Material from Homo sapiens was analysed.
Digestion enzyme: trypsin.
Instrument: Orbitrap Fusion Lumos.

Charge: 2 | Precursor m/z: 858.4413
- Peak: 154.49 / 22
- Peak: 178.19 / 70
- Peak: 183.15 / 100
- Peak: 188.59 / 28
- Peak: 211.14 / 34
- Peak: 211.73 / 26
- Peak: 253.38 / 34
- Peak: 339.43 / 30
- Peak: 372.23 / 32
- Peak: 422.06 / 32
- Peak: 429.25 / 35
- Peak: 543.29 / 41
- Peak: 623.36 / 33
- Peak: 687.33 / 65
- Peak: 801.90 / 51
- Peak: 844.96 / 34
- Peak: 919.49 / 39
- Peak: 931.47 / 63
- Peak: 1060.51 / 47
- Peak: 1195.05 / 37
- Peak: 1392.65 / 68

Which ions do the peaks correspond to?
a2 183.15 | y14 1392.65 | y7 687.33 | y9 931.47 | y16++ 801.90 | y10 1060.51 | y5 543.29 | y4 429.25 | b2 211.14 | y3 372.23

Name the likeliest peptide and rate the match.
LPLGGFAELMGSNGPQK
Assignment confidence: firm
Alternative assignments: none